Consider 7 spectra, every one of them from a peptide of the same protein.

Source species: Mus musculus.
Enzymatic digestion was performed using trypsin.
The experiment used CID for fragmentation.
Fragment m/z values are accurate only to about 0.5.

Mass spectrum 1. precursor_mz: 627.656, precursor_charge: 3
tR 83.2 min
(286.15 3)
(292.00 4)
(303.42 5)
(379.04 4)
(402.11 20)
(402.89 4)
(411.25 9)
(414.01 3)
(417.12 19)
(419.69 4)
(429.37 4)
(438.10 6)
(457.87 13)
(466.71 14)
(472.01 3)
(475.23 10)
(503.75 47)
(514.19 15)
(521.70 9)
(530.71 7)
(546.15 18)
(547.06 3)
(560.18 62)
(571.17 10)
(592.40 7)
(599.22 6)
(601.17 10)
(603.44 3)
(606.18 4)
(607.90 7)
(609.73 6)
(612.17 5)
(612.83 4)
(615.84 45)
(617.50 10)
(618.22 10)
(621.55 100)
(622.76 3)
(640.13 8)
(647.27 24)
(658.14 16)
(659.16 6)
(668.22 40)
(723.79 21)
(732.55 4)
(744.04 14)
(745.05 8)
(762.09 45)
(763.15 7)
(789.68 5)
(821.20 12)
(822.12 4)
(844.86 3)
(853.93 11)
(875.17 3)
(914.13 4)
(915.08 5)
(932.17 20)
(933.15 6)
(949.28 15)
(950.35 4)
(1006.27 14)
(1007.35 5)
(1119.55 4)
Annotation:
mz,ion
411.25,b5²⁺
417.12,y3
438.10,y7²⁺
466.71,y8²⁺
472.01,b2
475.23,b6²⁺
503.75,b7²⁺
521.70,y9-H2O²⁺
530.71,y9²⁺
546.15,y4
547.06,y4 M+1
560.18,b8²⁺
571.17,b3
612.17,y10²⁺
618.22,b9²⁺
621.55,precursor-H2O³⁺
640.13,b4-H2O
658.14,b4
668.22,b10²⁺
723.79,b11-H2O²⁺
744.04,y6-H2O
762.09,y6
763.15,y6 M+1
789.68,b12²⁺
821.20,b5
822.12,b5 M+1
853.93,b13²⁺
875.17,y7
932.17,y8
933.15,y8 M+1
949.28,b6
950.35,b6 M+1
1006.27,b7
1007.35,b7 M+1
Assignment: [+229.1629]-LEVSYQGLDTENQR (prob. 99%)

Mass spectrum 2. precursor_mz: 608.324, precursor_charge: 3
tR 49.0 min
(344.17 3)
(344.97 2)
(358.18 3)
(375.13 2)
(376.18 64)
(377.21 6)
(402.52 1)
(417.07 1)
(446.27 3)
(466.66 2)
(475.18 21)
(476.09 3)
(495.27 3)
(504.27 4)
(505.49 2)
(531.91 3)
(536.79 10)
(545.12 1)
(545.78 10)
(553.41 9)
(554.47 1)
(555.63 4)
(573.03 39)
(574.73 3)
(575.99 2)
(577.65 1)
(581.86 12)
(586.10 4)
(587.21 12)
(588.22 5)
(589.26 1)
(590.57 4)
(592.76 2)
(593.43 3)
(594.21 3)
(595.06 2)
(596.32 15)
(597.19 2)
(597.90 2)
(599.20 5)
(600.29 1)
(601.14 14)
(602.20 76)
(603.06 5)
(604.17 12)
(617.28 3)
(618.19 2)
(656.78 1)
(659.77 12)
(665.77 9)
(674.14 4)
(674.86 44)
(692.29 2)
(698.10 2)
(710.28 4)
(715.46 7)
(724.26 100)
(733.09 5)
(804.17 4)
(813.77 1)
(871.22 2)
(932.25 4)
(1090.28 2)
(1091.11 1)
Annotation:
mz,ion
344.17,b1
376.18,y1
377.21,y1 M+1
446.27,y6²⁺
466.66,b6²⁺
475.18,y2
476.09,y2 M+1
495.27,b7²⁺
536.79,b8-H2O²⁺
545.78,b8²⁺
574.73,y8²⁺
587.21,y3-NH3
601.14,b9-H2O²⁺
602.20,precursor-H2O³⁺
604.17,y3
665.77,b10-H2O²⁺
674.86,b10²⁺
724.26,b11²⁺
804.17,b5
932.25,b6
Assignment: [+229.1629]-NPFSEQGTEEVK[+229.1629] (prob. 99%)

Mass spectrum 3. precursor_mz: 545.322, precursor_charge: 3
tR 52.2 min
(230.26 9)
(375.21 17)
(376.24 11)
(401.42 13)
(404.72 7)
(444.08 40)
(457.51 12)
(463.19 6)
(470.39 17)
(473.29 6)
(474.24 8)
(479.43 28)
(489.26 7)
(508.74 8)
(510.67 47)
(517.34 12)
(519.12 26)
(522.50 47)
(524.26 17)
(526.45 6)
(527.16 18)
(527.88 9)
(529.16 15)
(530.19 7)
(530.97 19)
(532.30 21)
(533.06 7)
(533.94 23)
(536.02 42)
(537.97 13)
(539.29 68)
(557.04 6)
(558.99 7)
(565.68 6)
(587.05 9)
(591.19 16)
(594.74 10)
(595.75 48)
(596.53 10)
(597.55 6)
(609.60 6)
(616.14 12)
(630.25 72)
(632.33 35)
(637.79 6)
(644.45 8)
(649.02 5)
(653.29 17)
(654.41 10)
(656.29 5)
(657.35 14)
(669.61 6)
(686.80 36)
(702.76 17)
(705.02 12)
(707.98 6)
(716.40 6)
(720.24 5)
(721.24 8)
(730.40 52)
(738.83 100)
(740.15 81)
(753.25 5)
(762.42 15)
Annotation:
mz,ion
375.21,y3
401.42,b3²⁺
444.08,b2
522.50,b5²⁺
539.29,precursor-H2O³⁺
565.68,b6²⁺
591.19,y5
595.75,y8²⁺
630.25,b7²⁺
653.29,y9²⁺
686.80,b8²⁺
720.24,y6
730.40,b9²⁺
Assignment: [+229.1629]-VDK[+229.1629]LESELSR (prob. 99%)

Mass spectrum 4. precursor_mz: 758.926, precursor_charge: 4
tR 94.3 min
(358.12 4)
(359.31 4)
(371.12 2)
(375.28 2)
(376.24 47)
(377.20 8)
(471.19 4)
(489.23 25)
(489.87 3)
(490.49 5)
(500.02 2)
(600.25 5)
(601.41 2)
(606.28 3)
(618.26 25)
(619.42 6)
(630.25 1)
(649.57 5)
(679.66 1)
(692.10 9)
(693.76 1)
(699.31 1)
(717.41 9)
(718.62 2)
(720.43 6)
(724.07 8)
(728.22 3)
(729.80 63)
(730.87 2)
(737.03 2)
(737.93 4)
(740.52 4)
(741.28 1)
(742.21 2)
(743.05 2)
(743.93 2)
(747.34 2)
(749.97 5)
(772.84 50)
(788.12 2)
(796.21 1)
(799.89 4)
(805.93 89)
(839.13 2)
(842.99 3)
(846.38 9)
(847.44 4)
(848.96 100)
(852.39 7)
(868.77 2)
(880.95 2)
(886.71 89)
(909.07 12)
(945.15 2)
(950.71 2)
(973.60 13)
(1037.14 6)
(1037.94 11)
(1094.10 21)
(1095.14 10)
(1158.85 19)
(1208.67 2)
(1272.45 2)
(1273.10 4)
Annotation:
mz,ion
358.12,y1-H2O
376.24,y1
377.20,y1 M+1
471.19,y2-H2O
489.23,y2
600.25,y3-H2O
601.41,y3-H2O M+1
618.26,y3
619.42,y3 M+1
717.41,y4
729.80,y10²⁺
846.38,y5
847.44,y5 M+1
852.39,b10²⁺
909.07,b11²⁺
973.60,b12²⁺
1037.94,b13²⁺
1094.10,b14²⁺
1158.85,b15²⁺
1273.10,b17²⁺
Assignment: [+229.1629]-TEQLLDC[+57.0215]K[+229.1629]QELEQIEVELK[+229.1629] (prob. 99%)

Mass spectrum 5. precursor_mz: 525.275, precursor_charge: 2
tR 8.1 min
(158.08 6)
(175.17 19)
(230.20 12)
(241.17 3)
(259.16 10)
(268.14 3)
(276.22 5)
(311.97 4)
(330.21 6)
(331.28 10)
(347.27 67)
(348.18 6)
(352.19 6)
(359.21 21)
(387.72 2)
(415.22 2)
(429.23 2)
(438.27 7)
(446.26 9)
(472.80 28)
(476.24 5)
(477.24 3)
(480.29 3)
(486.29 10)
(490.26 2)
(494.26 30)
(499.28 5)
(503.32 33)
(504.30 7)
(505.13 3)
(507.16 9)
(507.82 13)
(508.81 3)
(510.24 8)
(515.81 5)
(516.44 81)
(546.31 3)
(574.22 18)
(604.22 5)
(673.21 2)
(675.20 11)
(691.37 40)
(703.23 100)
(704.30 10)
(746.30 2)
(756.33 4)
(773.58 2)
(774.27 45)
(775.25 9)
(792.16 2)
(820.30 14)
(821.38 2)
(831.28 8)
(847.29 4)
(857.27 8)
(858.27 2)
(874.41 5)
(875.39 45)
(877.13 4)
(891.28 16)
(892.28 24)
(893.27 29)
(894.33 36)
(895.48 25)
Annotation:
mz,ion
158.08,y1-NH3
175.17,y1
259.16,y2-NH3
276.22,y2
330.21,y3-NH3
331.28,a1
347.27,y3
359.21,b1
446.26,b2
476.24,y4
516.44,precursor-H2O²⁺
546.31,a3
574.22,b3
604.22,y5
673.21,y6-H2O
691.37,y6
703.23,b4
704.30,b4 M+1
756.33,b5-H2O
774.27,b5
775.25,b5 M+1
857.27,b6-H2O
875.39,b6
Assignment: [+229.1629]-ESQEATR (prob. 99%)

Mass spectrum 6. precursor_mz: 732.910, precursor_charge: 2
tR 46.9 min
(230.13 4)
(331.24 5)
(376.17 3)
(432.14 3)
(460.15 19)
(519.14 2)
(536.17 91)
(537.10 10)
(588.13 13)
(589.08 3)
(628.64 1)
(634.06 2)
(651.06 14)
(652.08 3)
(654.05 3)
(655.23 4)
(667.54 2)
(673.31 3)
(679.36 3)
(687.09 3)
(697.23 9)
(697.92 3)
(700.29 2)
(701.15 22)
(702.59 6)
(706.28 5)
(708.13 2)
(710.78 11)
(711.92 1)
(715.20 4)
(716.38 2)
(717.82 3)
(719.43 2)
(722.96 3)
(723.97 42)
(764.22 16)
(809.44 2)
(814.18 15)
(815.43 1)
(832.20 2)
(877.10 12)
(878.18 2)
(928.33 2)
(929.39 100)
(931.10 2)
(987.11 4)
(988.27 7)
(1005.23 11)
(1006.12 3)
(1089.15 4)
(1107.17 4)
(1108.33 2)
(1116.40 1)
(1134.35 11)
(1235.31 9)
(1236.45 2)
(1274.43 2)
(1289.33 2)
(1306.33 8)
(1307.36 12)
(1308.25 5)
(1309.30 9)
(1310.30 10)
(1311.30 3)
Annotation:
mz,ion
331.24,b1
376.17,y1
432.14,a2
460.15,b2
536.17,y2
537.10,y2 M+1
588.13,b3
589.08,b3 M+1
651.06,y3
652.08,y3 M+1
673.31,a4
701.15,b4
723.97,precursor-H2O²⁺
764.22,y4
814.18,b5
877.10,y5
878.18,y5 M+1
929.39,b6
988.27,y6-NH3
1005.23,y6
1006.12,y6 M+1
1089.15,b7
1134.35,y7
Assignment: [+229.1629]-TEQLLDC[+57.0215]K[+229.1629] (prob. 99%)

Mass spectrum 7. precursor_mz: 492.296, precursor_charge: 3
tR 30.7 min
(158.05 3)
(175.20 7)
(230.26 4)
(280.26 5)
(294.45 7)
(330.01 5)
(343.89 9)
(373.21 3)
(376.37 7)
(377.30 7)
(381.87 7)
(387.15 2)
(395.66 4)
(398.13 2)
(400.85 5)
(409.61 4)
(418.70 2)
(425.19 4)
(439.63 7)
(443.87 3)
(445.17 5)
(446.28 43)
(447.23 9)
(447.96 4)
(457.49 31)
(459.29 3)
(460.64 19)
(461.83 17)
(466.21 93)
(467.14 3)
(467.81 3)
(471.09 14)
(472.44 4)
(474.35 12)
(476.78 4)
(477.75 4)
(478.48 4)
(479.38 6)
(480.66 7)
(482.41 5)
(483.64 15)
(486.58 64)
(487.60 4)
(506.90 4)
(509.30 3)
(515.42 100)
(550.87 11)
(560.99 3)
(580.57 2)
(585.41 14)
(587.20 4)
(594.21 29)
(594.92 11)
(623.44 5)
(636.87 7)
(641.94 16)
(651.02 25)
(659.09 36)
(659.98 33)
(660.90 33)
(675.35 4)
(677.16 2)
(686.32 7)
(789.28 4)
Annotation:
mz,ion
175.20,y1
343.89,b2²⁺
446.28,y4
447.23,y4 M+1
486.58,precursor-H2O³⁺
515.42,b5²⁺
550.87,b6²⁺
585.41,b7-H2O²⁺
594.21,b7²⁺
641.94,b8-H2O²⁺
651.02,b8²⁺
675.35,y6
789.28,y7
Assignment: [+229.1629]-K[+229.1629]VNNDASLR (prob. 99%)

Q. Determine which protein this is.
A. Girdin (Ccdc88a, Q5SNZ0).